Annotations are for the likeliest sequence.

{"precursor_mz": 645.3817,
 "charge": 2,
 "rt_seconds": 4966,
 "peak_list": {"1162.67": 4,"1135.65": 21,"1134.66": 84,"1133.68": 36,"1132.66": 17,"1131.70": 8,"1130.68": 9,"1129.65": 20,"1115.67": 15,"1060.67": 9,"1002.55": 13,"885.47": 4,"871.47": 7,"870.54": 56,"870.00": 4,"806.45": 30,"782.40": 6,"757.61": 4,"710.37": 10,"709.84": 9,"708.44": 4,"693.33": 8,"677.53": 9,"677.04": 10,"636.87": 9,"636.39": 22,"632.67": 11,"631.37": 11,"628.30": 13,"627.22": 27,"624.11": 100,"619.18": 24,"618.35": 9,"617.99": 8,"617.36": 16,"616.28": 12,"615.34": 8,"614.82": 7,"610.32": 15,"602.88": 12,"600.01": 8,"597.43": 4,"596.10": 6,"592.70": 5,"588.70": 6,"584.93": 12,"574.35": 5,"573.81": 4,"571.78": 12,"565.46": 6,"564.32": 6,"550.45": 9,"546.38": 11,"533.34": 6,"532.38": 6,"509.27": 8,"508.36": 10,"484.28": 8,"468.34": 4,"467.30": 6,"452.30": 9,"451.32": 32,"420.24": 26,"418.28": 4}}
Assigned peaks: 484.28 y4, 597.43 y5, 870.54 y7, 420.24 b1, 533.34 b2, 693.33 b3, 806.45 b4, 1002.55 b6, 1115.67 b7, 467.30 y4-NH3, 885.47 b5-H2O, 636.39 prec-H2O 2+, 871.47 y7 isotope
Proposed peptide: (tmtpro)-DLC(cam)LPVLR (99%)
Modified residues: a TMTpro tag on the N-terminus and carbamidomethylation on C3; Elemental formula: C51[13C]7H101N13[15N]2O15S; Monoisotopic mass: 1288.7498 Da; Share of listed intensity explained: 22%; Bonds covered: 6 of 7; Residues whose order the peaks leave open: P5-V6

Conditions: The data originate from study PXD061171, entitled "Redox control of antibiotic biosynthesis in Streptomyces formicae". Source organism: Streptomyces formicae. Sample details: material: whole-cell biomass; medium: SFM agar; time: 5 days growth. Proteolysis: trypsin. Precursors were fragmented using CID; instrument: Orbitrap Eclipse. Low-resolution MS/MS; allow 0.5 m/z on fragment masses.